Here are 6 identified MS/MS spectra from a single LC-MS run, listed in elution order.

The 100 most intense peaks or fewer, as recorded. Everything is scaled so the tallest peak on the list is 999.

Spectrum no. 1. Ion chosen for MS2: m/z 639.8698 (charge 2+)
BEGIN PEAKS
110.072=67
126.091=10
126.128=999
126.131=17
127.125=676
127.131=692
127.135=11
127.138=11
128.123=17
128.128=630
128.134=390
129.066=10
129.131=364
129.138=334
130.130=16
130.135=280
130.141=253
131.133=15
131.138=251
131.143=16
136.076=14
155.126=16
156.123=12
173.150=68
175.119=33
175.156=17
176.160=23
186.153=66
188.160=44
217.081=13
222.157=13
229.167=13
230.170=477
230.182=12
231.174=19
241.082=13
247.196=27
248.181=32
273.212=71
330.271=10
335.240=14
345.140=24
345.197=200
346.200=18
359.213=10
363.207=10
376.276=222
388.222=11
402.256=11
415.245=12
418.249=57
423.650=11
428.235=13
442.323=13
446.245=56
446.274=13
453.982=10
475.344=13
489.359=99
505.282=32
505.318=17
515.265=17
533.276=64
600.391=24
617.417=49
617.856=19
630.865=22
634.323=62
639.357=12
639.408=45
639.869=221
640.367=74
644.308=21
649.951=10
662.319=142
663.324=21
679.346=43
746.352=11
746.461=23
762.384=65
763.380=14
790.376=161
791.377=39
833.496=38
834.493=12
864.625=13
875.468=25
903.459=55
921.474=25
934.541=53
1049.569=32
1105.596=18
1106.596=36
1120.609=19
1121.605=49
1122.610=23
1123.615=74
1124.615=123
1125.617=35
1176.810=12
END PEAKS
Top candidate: [TMT6plex]-DTSEQLK[TMT6plex]
Certainty: near certain
Annotated peaks: y1 = 376.276, y2 = 489.359, y3 = 617.417, y4 = 746.461, y5 = 833.496, y6 = 934.541, b1 = 345.197, b2 = 446.245, b3 = 533.276, b4 = 662.319, b5 = 790.376, b6 = 903.459, y3-NH3 = 600.391, b2-H2O = 428.235, b3-H2O = 515.265, b4-H2O = 644.308, a2 = 418.249, a3 = 505.282, a4 = 634.323, a5 = 762.384, a6 = 875.468, parent-H2O++ = 630.865, parent++ = 639.869, int(SEQ) = 345.140, cleaved tag = 230.170, reporter ion = 126.128, reporter ion = 126.131, reporter ion = 127.125, reporter ion = 127.131, reporter ion = 127.135, reporter ion = 127.138, reporter ion = 128.123, reporter ion = 128.128, reporter ion = 128.134, reporter ion = 129.131, reporter ion = 129.138, reporter ion = 130.130, reporter ion = 130.135, reporter ion = 130.141, reporter ion = 131.133, reporter ion = 131.138, reporter ion = 131.143, cleaved tag isotope = 231.174, b1 isotope = 346.200, parent++ isotope = 640.367, b4 isotope = 663.324, b5 isotope = 791.377, y5 isotope = 834.493

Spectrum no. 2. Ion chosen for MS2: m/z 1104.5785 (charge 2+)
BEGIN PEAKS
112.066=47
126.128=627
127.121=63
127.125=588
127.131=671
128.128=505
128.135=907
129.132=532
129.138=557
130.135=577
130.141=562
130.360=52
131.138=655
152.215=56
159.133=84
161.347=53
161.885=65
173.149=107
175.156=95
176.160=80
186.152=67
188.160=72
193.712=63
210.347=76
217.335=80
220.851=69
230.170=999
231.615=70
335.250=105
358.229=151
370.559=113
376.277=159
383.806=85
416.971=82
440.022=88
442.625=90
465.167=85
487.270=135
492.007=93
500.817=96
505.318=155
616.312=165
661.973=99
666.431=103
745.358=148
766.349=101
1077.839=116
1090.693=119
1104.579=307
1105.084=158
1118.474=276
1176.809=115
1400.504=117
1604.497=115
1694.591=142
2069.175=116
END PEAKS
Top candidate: [TMT6plex]-QEEEEEDVK[TMT6plex]EEK[TMT6plex]
Certainty: near certain
Protein match: Cupin type-1 domain-containing protein (KIW84_032049, A0A9D4XTC5)
Annotated peaks: y1 = 376.277, y2 = 505.318, y5 = 1090.693, b1 = 358.229, b2 = 487.270, b3 = 616.312, b4 = 745.358, b7 = 1118.474, parent++ = 1104.579, cleaved tag = 230.170, reporter ion = 126.128, reporter ion = 127.121, reporter ion = 127.125, reporter ion = 127.131, reporter ion = 128.128, reporter ion = 128.135, reporter ion = 129.132, reporter ion = 129.138, reporter ion = 130.135, reporter ion = 130.141, reporter ion = 131.138, parent++ isotope = 1105.084

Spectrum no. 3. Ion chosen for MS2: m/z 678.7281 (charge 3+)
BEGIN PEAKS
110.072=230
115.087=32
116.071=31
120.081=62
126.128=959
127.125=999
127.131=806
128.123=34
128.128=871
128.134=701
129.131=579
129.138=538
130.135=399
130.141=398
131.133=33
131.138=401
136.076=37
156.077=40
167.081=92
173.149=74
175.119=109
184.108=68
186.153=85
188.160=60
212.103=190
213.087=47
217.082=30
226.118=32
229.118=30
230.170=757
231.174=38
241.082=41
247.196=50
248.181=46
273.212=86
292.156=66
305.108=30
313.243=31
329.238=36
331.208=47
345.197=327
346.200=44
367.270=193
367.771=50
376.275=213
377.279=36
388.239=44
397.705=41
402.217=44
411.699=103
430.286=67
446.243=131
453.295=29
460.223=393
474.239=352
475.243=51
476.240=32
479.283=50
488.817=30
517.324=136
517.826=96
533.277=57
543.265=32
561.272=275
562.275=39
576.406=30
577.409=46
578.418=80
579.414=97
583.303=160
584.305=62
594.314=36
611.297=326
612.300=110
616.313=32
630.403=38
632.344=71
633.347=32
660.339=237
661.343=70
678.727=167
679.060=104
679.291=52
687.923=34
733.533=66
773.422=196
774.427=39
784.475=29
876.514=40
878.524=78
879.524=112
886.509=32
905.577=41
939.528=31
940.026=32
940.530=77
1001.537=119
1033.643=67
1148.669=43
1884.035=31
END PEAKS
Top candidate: [TMT6plex]-DDTVILDGAGDK[TMT6plex]K[TMT6plex]
Certainty: near certain
Annotated peaks: y1 = 376.275, y2 = 733.533, y2++ = 367.270, y4 = 905.577, y4++ = 453.295, y5++ = 488.817, y6 = 1033.643, y6++ = 517.324, y7 = 1148.669, y9++ = 687.923, b1 = 345.197, b2 = 460.223, b3 = 561.272, b4 = 660.339, b5 = 773.422, b6 = 886.509, b7 = 1001.537, b3-H2O = 543.265, a3 = 533.277, a4 = 632.344, parent+++ = 678.727, cleaved tag = 230.170, reporter ion = 126.128, reporter ion = 127.125, reporter ion = 127.131, reporter ion = 128.123, reporter ion = 128.128, reporter ion = 128.134, reporter ion = 129.131, reporter ion = 129.138, reporter ion = 130.135, reporter ion = 130.141, reporter ion = 131.133, reporter ion = 131.138, cleaved tag isotope = 231.174, b1 isotope = 346.200, y2++ isotope = 367.771, y1 isotope = 377.279, y6++ isotope = 517.826, b3 isotope = 562.275, a4 isotope = 633.347, b4 isotope = 661.343, parent+++ isotope = 679.060, b5 isotope = 774.427

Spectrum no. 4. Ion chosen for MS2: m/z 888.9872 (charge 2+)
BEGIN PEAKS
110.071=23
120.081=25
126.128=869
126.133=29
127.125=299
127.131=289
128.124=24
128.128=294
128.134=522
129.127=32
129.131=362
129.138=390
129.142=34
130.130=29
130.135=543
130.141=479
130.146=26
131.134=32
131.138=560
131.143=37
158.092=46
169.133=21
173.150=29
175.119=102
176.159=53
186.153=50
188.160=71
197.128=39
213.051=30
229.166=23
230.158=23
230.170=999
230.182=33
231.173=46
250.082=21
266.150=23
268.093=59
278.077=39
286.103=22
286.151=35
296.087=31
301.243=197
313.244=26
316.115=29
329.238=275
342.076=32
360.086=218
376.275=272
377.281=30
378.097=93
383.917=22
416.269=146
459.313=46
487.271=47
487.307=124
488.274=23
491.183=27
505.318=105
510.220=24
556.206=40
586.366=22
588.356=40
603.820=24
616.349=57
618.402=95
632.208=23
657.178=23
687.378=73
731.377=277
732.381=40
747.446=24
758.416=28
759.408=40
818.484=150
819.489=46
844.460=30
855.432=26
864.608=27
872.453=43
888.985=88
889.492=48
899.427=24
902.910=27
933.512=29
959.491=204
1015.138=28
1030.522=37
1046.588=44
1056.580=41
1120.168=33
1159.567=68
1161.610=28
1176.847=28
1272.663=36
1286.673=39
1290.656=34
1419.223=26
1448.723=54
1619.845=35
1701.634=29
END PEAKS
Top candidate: [TMT6plex]-VSAEDLDAELEK[TMT6plex]
Certainty: near certain
Protein match: THO complex subunit 4A (KIW84_075973, A0A9D4VV41)
Annotated peaks: y1 = 376.275, y2 = 505.318, y3 = 618.402, y4 = 747.446, y5 = 818.484, y6 = 933.512, y7 = 1046.588, y8 = 1161.610, y9 = 1290.656, y11 = 1448.723, b1 = 329.238, b2 = 416.269, b3 = 487.307, b4 = 616.349, b5 = 731.377, b6 = 844.460, b7 = 959.491, b8 = 1030.522, b9 = 1159.567, b10 = 1272.663, a1 = 301.243, a3 = 459.313, a4 = 588.356, parent++ = 888.985, int(AED) = 316.115, cleaved tag = 230.170, reporter ion = 126.128, reporter ion = 126.133, reporter ion = 127.125, reporter ion = 127.131, reporter ion = 128.124, reporter ion = 128.128, reporter ion = 128.134, reporter ion = 129.127, reporter ion = 129.131, reporter ion = 129.138, reporter ion = 129.142, reporter ion = 130.130, reporter ion = 130.135, reporter ion = 130.141, reporter ion = 130.146, reporter ion = 131.134, reporter ion = 131.138, reporter ion = 131.143, cleaved tag isotope = 231.173, y1 isotope = 377.281, b5 isotope = 732.381, y5 isotope = 819.489, parent++ isotope = 889.492

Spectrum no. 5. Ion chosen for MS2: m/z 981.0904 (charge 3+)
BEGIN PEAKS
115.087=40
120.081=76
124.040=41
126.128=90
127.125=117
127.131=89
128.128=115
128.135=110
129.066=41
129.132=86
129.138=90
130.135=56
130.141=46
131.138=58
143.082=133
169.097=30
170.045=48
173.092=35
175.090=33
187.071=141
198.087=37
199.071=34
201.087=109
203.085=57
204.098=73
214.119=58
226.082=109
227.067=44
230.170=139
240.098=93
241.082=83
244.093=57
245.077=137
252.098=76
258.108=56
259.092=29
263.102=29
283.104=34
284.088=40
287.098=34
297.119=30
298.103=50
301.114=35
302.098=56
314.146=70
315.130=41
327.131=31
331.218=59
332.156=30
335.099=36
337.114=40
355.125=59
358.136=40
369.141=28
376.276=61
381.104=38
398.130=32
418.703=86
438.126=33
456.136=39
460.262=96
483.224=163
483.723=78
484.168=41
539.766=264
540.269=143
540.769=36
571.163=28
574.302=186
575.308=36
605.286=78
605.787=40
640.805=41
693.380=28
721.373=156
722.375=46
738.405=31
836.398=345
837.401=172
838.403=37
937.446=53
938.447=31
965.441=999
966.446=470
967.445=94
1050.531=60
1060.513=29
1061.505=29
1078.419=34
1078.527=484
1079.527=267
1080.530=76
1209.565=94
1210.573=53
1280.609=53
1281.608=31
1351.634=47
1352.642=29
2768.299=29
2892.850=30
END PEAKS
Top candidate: [TMT6plex]-TENFDELMAAAAAEDGENGDAEEQNA
Certainty: very likely
Protein match: DNA/RNA-binding protein Alba-like domain-containing protein (KIW84_058295, A0A9D5AJB3)
Annotated peaks: y2 = 204.098, y3 = 332.156, b1 = 331.218, b2 = 460.262, b3 = 574.302, b4 = 721.373, b5 = 836.398, b6 = 965.441, b7 = 1078.527, b8 = 1209.565, b9 = 1280.609, b10 = 1351.634, y2-NH3 = 187.071, y3-H2O = 314.146, y3-NH3 = 315.130, b7-H2O = 1060.513, a4 = 693.380, a6 = 937.446, a7 = 1050.531, int(AA-CO) = 115.087, int(AA) = 143.082, int(AE-CO) = 173.092, int(MA-CO) = 175.090, int(AE) = 201.087, int(MA) = 203.085, int(AAA) = 214.119, int(EN-H2O) = 226.082, int(DE-H2O) = 227.067, int(EQ-H2O) = 240.098, int(EE-H2O) = 241.082, int(EN) = 244.093, int(DE) = 245.077, int(EQ) = 258.108, int(EE) = 259.092, int(FD) = 263.102, int(GEN-H2O) = 283.104, int(EDG-H2O) = 284.088, int(NGD) = 287.098, int(GEN) = 301.114, int(EDG) = 302.098, int(GENG) = 358.136, imm(F) = 120.081, cleaved tag = 230.170, reporter ion = 126.128, reporter ion = 127.125, reporter ion = 127.131, reporter ion = 128.128, reporter ion = 128.135, reporter ion = 129.132, reporter ion = 129.138, reporter ion = 130.135, reporter ion = 130.141, reporter ion = 131.138, b3 isotope = 575.308, b4 isotope = 722.375, b5 isotope = 837.401, b5 2nd isotope = 838.403, a6 isotope = 938.447, b6 isotope = 966.446, b6 2nd isotope = 967.445, b7 isotope = 1079.527, b7 2nd isotope = 1080.530, b8 isotope = 1210.573, b9 isotope = 1281.608, b10 isotope = 1352.642

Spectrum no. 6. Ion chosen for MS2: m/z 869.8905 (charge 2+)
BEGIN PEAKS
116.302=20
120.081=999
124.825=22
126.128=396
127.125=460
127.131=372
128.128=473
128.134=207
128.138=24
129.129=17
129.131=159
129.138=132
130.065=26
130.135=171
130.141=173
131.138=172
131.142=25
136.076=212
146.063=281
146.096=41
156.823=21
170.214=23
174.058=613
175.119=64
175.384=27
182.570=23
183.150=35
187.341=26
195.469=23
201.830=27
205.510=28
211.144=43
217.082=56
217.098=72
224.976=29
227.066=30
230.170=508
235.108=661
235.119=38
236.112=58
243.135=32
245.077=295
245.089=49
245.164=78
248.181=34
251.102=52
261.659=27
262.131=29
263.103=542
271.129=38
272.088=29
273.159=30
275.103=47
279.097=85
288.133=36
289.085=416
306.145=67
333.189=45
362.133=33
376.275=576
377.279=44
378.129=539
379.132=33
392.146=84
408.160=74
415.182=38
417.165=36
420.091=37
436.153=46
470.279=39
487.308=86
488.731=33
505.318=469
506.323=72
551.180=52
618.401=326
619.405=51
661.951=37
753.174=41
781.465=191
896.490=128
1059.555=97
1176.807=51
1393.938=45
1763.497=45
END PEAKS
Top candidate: [Acetyl]-MDFDEYDYLEK[TMT6plex]
Certainty: near certain
Protein match: RRM domain-containing protein (KIW84_052057, A0A9D5AEF3)
Annotated peaks: y1 = 376.275, y2 = 505.318, y3 = 618.401, y4 = 781.465, y5 = 896.490, y6 = 1059.555, b1 = 174.058, b2 = 289.085, b3 = 436.153, b4 = 551.180, y2-H2O = 487.308, a1 = 146.063, a3 = 408.160, int(DE-CO) = 217.082, int(DE-H2O) = 227.066, int(DF-CO) = 235.108, int(LE) = 243.135, int(DE) = 245.077, int(YD-CO) = 251.102, int(DF) = 263.103, int(YD) = 279.097, int(DFD) = 378.129, int(FDE) = 392.146, imm(F) = 120.081, imm(Y) = 136.076, cleaved tag = 230.170, reporter ion = 126.128, reporter ion = 127.125, reporter ion = 127.131, reporter ion = 128.128, reporter ion = 128.134, reporter ion = 128.138, reporter ion = 129.129, reporter ion = 129.131, reporter ion = 129.138, reporter ion = 130.135, reporter ion = 130.141, reporter ion = 131.138, reporter ion = 131.142, int(DF-CO) isotope = 236.112, y1 isotope = 377.279, int(DFD) isotope = 379.132, y2 isotope = 506.323, y3 isotope = 619.405

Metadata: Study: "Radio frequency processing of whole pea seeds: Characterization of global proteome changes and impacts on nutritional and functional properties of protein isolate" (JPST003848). Sample origin: Lathyrus oleraceus subsp. oleraceus. Sample details: material: seed protein isolate. Proteins were subjected to digestion with trypsin. The spectra come from Q Exactive, and fragmentation was by HCD.